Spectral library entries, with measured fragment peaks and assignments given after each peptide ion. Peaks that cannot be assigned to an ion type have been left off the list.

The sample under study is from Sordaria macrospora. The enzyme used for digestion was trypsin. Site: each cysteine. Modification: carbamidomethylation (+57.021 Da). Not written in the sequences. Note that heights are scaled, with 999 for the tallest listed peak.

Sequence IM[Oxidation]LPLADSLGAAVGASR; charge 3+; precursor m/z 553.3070
129.067 | 17 [int(GA)]
158.092 | 24 [y1-NH3+]
171.114 | 32 [int(LG)]
175.119 | 120 [y1+]
183.150 | 41 [int(LP-CO)]
187.072 | 18 [int(AD)]
211.145 | 23 [int(LP)]
245.125 | 35 [y2-NH3+]
261.127 | 89 [b2+]
333.189 | 31 [y3+]
373.179 | 31 [y4-NH3+]
374.212 | 106 [b3+]
390.209 | 553 [y4+]
397.207 | 110 [int(PLAD)]
489.280 | 330 [y5+]
556.354 | 23 [a5+]
560.315 | 360 [y6+]
584.347 | 141 [b5+]
631.352 | 216 [y7+]
655.383 | 118 [b6+]
688.374 | 999 [y8+]
770.406 | 60 [b7+]
801.459 | 32 [y9+]
839.429 | 165 [b8-H2O+]
857.449 | 193 [b8+]
1027.549 | 36 [b10+]
Certainty: 90%

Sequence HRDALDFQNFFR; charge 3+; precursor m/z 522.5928
110.070 | 50 [Imm-H]
120.081 | 452 [Imm-F]
158.092 | 24 [y1-NH3+]
175.119 | 108 [y1+]
205.101 | 44 [b3++]
240.619 | 41 [b4++]
262.118 | 18 [int(NF)]
277.140 | 18 [b2-NH3+]
294.167 | 32 [b2+]
297.162 | 16 [b5++]
305.160 | 44 [y2-NH3+]
322.187 | 97 [y2+]
409.193 | 46 [b3+]
428.208 | 23 [b7++]
452.233 | 40 [y3-NH3+]
463.208 | 20 [b4-NH3+]
469.255 | 140 [y3+]
480.232 | 106 [b4+]
565.322 | 45 [a5+]
566.271 | 72 [y4-NH3+]
583.299 | 480 [y4+]
593.316 | 98 [b5+]
690.333 | 11 [b6-H2O+]
691.314 | 26 [b6-NH3+]
694.331 | 288 [y5-NH3+]
708.343 | 999 [b6+]
711.357 | 232 [y5+]
827.419 | 18 [a7+]
841.402 | 42 [y6-NH3+]
855.412 | 138 [b7+]
858.424 | 122 [y6+]
956.433 | 45 [y7-NH3+]
973.455 | 99 [y7+]
Certainty: 99%

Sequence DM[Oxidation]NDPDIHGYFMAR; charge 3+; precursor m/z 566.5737
136.076 | 69 [Imm-Y]
158.092 | 35 [y1-NH3+]
175.119 | 138 [y1+]
199.071 | 102 [b2-CH4SO+]
263.069 | 133 [b2+]
313.112 | 26 [b3-CH4SO+]
326.170 | 80 [int(PDI)]
328.113 | 110 [int(DPD)]
377.195 | 25 [y3+]
428.140 | 53 [b4-CH4SO+]
442.157 | 35 [int(NDPD)]
463.229 | 96 [int(PDIH)]
492.139 | 46 [b4+]
497.747 | 73 [y8++]
524.264 | 134 [y4+]
687.323 | 156 [y5+]
744.348 | 999 [y6+]
881.406 | 752 [y7+]
1109.517 | 74 [y9+]
1206.570 | 434 [y10+]
Certainty: 99%

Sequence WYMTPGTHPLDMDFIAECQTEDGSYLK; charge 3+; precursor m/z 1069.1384
233.094 | 76 [int(MT)]
260.198 | 164 [y2+]
289.095 | 111 [int(CQ)]
322.154 | 999 [a2+]
350.150 | 565 [b2+]
361.115 | 49 [int(AEC)]
393.186 | 100 [int(PGTH)]
396.158 | 37 [int(YMT)]
423.258 | 104 [y3+]
481.188 | 135 [b3+]
510.295 | 39 [y4+]
567.314 | 622 [y5+]
582.240 | 134 [b4+]
591.758 | 41 [y10-H2O++]
682.340 | 397 [y6+]
793.373 | 39 [y7-H2O+]
811.383 | 262 [y7+]
912.433 | 731 [y8+]
974.418 | 81 [b8+]
1022.463 | 177 [y9-H2O+]
1023.466 | 180 [y9-NH3+]
1040.485 | 336 [y9+]
1182.511 | 37 [y10-H2O+]
1183.493 | 191 [y10-NH3+]
1200.523 | 850 [y10+]
1299.570 | 49 [b11+]
1311.545 | 102 [y11-H2O+]
1312.572 | 206 [y23++]
1329.558 | 847 [y11+]
1383.566 | 58 [y12-NH3+]
1400.606 | 794 [y12+]
1420.111 | 48 [y25-NH3++]
1428.625 | 72 [y25++]
1513.666 | 84 [y13+]
1527.640 | 45 [b13-H2O+]
1528.632 | 54 [b13-H2O+ M+1]
1545.649 | 88 [b13+]
1660.733 | 92 [y14+]
1692.726 | 136 [b14+]
1805.771 | 61 [b15+]
1876.836 | 49 [b16+]
2005.876 | 52 [b17+]
2231.971 | 200 [y19+]
Certainty: 99%

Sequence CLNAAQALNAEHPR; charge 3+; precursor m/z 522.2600
110.070 | 50 [Imm-H]
133.043 | 211 [a1+]
143.082 | 25 [int(AA)]
157.134 | 25 [int(AL-CO)]
158.092 | 94 [y1-NH3+]
175.119 | 82 [y1+]
185.128 | 16 [int(AL)]
186.087 | 171 [int(NA)]
200.103 | 124 [int(AQ)]
228.136 | 48 [int(LN)]
246.127 | 999 [a2+]
257.125 | 86 [int(NAA)]
271.140 | 89 [int(AAQ)]
272.171 | 400 [y2+]
274.122 | 177 [b2+]
299.171 | 44 [int(LNA)]
342.175 | 38 [int(AAQA)]
371.137 | 32 [b3-NH3+]
385.183 | 17 [int(NAAQ)]
388.165 | 145 [b3+]
392.203 | 12 [y3-NH3+]
409.230 | 297 [y3+]
442.176 | 16 [b4-NH3+]
452.187 | 16 [int(NAEH)]
454.238 | 15 [y8++]
459.201 | 112 [b4+]
502.246 | 17 [a5+]
513.214 | 49 [b5-NH3+]
520.258 | 15 [y4-H2O+]
530.239 | 108 [b5+]
538.272 | 191 [y4+]
553.787 | 20 [y10++]
609.313 | 313 [y5+]
640.283 | 37 [b6-H2O+]
641.270 | 62 [b6-NH3+]
646.326 | 13 [y12++]
658.298 | 78 [b6+]
706.330 | 120 [y6-NH3+]
711.321 | 31 [b7-H2O+]
712.307 | 86 [b7-NH3+]
723.353 | 947 [y6+]
729.333 | 74 [b7+]
819.407 | 36 [y7-NH3+]
836.437 | 499 [y7+]
890.446 | 54 [y8-NH3+]
907.474 | 532 [y8+]
1017.518 | 71 [y9-H2O+]
1018.498 | 52 [y9-NH3+]
1035.528 | 207 [y9+]
1089.535 | 20 [y10-NH3+]
1106.569 | 107 [y10+]
Certainty: 99%